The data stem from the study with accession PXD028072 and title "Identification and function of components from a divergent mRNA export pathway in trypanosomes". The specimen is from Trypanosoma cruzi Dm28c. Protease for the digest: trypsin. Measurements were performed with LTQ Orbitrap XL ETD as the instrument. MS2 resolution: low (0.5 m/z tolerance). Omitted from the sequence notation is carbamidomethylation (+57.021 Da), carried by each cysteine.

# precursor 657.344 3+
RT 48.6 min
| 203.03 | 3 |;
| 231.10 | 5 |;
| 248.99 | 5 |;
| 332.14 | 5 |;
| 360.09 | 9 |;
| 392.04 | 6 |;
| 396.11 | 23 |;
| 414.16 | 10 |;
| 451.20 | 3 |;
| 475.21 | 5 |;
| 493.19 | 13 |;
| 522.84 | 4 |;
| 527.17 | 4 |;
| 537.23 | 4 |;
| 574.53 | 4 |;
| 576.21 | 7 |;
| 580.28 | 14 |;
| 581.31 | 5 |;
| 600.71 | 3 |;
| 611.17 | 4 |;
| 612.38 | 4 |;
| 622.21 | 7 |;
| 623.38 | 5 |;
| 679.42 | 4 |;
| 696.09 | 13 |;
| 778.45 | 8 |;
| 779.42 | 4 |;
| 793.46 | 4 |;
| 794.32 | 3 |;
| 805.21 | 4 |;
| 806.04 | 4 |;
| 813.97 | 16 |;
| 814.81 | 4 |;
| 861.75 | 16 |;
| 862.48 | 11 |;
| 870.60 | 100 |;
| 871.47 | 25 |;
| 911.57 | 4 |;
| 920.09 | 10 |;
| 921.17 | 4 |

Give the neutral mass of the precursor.
1969.010 Da. Working: subtract the proton mass 1.00728 from the m/z, then multiply by 3.

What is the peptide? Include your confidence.
MVLAAHPLQTDNVEYIR
Confidence in the match: confident, 99%

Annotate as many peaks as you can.
451.20 [y3], 580.28 [y4], 679.42 [y5], 793.46 [y6], 778.45 [y13²⁺], 813.97 [y14²⁺], 870.60 [y15²⁺], 920.09 [y16²⁺], 231.10 [b2], 696.09 [b13²⁺], 861.75 [y15-H2O²⁺], 581.31 [y4 isotope]